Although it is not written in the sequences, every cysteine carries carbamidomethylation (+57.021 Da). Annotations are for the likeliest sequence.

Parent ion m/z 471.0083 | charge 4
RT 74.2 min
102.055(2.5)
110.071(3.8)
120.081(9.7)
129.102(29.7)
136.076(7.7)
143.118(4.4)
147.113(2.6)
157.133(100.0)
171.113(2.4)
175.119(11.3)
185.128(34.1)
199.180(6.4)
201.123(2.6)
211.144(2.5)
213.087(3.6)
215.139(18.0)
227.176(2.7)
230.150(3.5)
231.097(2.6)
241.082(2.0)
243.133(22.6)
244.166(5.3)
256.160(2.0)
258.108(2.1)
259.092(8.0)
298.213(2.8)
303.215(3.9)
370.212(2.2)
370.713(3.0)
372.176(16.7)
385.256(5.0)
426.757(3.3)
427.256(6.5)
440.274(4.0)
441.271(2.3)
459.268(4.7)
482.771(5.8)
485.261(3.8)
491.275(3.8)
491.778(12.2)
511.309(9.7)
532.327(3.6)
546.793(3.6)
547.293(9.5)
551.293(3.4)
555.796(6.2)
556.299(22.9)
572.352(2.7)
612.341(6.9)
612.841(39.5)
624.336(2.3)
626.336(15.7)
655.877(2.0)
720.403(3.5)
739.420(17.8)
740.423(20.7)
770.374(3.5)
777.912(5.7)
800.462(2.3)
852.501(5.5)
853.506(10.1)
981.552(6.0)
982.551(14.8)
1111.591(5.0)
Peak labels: y1 +R at 175.119; y3 +PL at 385.256; y4 +F at 532.327; y11(2+) at 655.877; y12(2+) +E at 720.403; y13(2+) +D at 777.912; y14(3+) +P at 551.293; b2 +TK at 230.150; immonium E at 102.055; immonium H at 110.071; immonium F at 120.081
Assignment: TKPDEFARPGHIFPLR [0.90]
Mass error: -0.9 ppm
Backbone bonds with an ion: 7 of 15
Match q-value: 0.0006
From protein: 3,4-dihydroxy-2-butanone 4-phosphate synthase (ribA1, Q1MFQ9)
Protein positions: 116-131
Residues whose order the peaks leave open: T1-K2, F6-I12, P14-L15
Another precursor seems to contribute: AIIEEILDAHKR [z=3] - b2 at 185.128; b3 at 298.213; y2 at 303.215; b4 at 427.256; y3 at 440.274; y4 at 511.309; b5 at 556.299; y5 at 626.336; y6 at 739.420; y7 at 852.501; y8 at 981.552

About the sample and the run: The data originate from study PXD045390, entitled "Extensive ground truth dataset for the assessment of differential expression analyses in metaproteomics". Proteolysis: trypsin. The peptide ions were fragmented by HCD; the mass spectrometer was Orbitrap Exploris 480.